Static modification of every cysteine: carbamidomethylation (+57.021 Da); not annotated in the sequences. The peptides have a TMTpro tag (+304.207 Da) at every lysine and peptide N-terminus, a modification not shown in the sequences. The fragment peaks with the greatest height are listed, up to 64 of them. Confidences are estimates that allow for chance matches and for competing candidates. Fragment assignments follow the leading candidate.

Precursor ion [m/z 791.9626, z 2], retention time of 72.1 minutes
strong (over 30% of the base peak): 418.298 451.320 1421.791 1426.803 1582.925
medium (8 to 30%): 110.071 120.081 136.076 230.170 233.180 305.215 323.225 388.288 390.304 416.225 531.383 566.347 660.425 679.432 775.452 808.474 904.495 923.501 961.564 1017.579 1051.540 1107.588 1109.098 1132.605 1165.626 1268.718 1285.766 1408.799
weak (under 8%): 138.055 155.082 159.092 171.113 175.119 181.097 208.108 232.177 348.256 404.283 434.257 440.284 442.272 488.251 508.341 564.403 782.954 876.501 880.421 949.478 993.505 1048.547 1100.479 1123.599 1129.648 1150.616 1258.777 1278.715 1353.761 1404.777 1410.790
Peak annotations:
| m/z | ion |
|---|---|
| 305.215 | tag ion |
| 390.304 | a1 |
| 418.298 | b1 |
| 451.320 | y1 |
| 531.383 | b2 |
| 566.347 | y2 |
| 660.425 | b3 |
| 679.432 | y3 |
| 775.452 | b4 |
| 782.954 | prec-H2O(2+) |
| 808.474 | y4 |
| 876.501 | a5 |
| 904.495 | b5 |
| 923.501 | y5 |
| 1017.579 | b6 |
| 1132.605 | b7 |
| 1165.626 | y7 |
| 1582.925 | prec |
Sequences that fit:
- LLEDELDK	almost certain, 99%
Monoisotopic mass: 1581.9111 Da
Precursor error: -0.3 ppm
Explained intensity: 45%
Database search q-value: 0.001
Protein: Sodium-dependent neutral amino acid transporter SLC6A17 (Slc6a17, P31662)
Order not fixed by the main ion series: none

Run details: The origin of the sample is Rattus norvegicus. Sample details: material: hippocampus; time: young adult (8 weeks old at start); tmt mix: ethanol gavage and water gavage rats; fraction: 19. The proteins were cleaved with trypsin. For these measurements the instrument was Q Exactive HF.